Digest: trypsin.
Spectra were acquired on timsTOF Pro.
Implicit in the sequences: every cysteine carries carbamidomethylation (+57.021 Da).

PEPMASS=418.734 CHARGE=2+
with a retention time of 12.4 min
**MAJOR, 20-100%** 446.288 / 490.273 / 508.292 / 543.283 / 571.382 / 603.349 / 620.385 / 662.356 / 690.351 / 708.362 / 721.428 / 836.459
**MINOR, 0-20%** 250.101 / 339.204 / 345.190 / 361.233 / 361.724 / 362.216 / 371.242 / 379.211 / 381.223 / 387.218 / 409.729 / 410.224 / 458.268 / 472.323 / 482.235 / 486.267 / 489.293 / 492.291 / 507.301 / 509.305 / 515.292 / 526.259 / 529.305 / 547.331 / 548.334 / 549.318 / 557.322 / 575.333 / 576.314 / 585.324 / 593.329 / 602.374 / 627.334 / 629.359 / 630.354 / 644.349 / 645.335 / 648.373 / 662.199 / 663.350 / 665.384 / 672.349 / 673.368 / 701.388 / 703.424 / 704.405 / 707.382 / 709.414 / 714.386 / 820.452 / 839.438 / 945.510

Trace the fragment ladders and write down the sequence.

The precursor's neutral mass is 835.453 Da, given m/z 418.734 and charge 2+.

y ladder as read from the C-terminus, with water plus a proton (19.018) as the base:
y? 507.301: +488.283 = an open gap
y? 620.385: +113.084 = L/I
y? 721.428: +101.043 = T
Gap from the last y ion to MH+: 115.03 = D

b series, read from the N-terminus, starting from a proton (1.007):
b? 486.267: +485.260 = an open gap
b? 543.283: +57.016 = G
b? 690.351: +147.068 = F
Last b -> MH+ - H2O (whole peptide): 128.10 = K

Between the cleavages of b 486.267 and y 507.301, by the precursor mass: 156.10 = R

We match the spectrum to DTIRGFK, calculated mass 835.455 Da. Telling L from I takes more than these masses.

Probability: 99%
Peak identities:
ion	m/z
a6	662.356
y5	620.385
b6	690.351
y5-NH3	603.349
y4-NH3	490.273
b5	543.283
y6	721.428
parent	836.459
a5	515.292
y6-H2O	703.424
y4	507.301
parent-NH3²⁺	410.224
y6-NH3	704.405
b4	486.267
b5-NH3	526.259
y4-H2O	489.293
parent-H2O²⁺	409.729
a4	458.268
b6-H2O	672.349